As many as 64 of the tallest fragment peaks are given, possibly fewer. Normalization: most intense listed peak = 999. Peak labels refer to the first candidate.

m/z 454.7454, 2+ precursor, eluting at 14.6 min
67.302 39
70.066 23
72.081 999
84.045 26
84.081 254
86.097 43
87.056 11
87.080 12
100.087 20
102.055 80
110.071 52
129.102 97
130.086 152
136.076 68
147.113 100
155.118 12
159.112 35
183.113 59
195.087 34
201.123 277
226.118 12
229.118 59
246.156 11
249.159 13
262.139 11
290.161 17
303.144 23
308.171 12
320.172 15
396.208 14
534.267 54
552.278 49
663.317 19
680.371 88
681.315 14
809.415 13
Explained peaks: {"y(1) +K": 147.113, "y(2) +D": 262.139, "y(5) +YRV": 680.371, "y(6) +E": 809.415, "b(2) +VE": 229.118, "y(1)-H2O": 129.102, "y(1)-NH3": 130.086, "y(6)-H2O++": 396.208, "a(2)": 201.123, "internal-YR": 320.172, "internal-YRVD": 534.267, "immonium V": 72.081, "immonium E-H2O": 84.045, "immonium K-NH3": 84.081, "immonium E": 102.055, "immonium Y": 136.076}
Rank 1: VEYRVDK - 98%
Modifications: none; Molecular formula: C40H65N11O13; Precursor error: -0.1 ppm; Bonds covered: 4 of 6; Protein match: Large ribosomal subunit protein uL1 (rplA, A0A0B6AP25); Organism: Priestia megaterium; Order taken from the database: Y3-V5

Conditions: Sample source (organism): Priestia megaterium NBRC 15308 = ATCC 14581. The protease here was trypsin. Spectra were acquired on Q Exactive.